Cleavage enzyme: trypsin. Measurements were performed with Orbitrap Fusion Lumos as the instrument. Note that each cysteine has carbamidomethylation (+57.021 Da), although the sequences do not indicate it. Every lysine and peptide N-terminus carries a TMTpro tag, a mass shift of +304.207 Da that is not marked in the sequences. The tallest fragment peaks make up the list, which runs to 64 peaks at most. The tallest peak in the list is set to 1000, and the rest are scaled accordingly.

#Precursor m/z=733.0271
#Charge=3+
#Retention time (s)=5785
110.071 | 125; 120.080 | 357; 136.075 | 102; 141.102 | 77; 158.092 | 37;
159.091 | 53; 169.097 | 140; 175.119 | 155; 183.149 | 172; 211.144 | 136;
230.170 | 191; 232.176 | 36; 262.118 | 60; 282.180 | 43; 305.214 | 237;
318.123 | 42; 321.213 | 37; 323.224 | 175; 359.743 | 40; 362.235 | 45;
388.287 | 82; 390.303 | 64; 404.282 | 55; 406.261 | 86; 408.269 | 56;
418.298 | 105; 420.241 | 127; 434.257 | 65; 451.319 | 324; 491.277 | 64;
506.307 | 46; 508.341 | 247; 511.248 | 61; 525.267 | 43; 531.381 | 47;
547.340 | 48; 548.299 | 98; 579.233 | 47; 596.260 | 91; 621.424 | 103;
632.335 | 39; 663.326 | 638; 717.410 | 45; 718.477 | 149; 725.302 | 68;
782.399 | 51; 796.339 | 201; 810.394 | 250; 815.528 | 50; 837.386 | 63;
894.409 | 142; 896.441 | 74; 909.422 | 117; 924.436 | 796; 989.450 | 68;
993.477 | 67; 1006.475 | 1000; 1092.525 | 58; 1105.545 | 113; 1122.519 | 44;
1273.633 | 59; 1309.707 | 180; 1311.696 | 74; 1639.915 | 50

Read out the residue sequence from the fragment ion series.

Neutral precursor mass: 2196.059 Da, from m/z 733.0271 at charge 3+.

y series, reading in from the C-terminus, initial value water plus a proton (19.018):
y1 175.119: +156.101 = R
y? 596.260: +421.141 = residues not identified by this step
y? 725.302: +129.042 = E
y? 796.339: +71.037 = A
y? 909.422: +113.083 = L/I
y? 1006.475: +97.053 = P
y? 1105.545: +99.070 = V
y? 1273.633: +168.088 = a gap that may be A + P (this step gives no order)
From the last y ion up to MH+: 923.43 = residues not identified by this step

b-ion ladder, read starting at the N-terminus, from a single proton (1.007):
b1 420.241: +419.234 = D with the terminal +304.21
b2 548.299: +128.058 = Q
b3 663.326: +115.027 = D
b4 810.394: +147.068 = F
b5 924.436: +114.042 = N
b7 1092.525: +168.089 = a gap that may be A + P (this step gives no order)

From these steps alone: DQDFN(168.089 Da)VPLAE(421.141 Da)R. Leu and Ile weigh the same, so both are written L.

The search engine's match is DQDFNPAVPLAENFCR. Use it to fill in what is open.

168.089 Da is PA, whose residues add up to 168.090.
421.141 Da is NFC(+57.02), whose residues add up to 421.142.
Total: 2196.059 Da calculated, 2196.059 Da from the precursor.

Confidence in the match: almost certain
Annotation:
imm(F): 120.080
PA-CO internal: 141.102
y1-NH3: 158.092
PA internal: 169.097
y1: 175.119
PL-CO internal: 183.149
PL internal: 211.144
FN internal: 262.118
PLA internal: 282.180
cleaved tag: 305.214
y2-NH3: 318.123
b1: 420.241
PLAEN internal: 525.267
b2: 548.299
y4-NH3: 579.233
y4: 596.260
b3: 663.326
y5: 725.302
a4: 782.399
y6: 796.339
b4: 810.394
a5: 896.441
y7: 909.422
b5: 924.436
y8-NH3: 989.450
y8: 1006.475
b7: 1092.525
y9: 1105.545
y11: 1273.633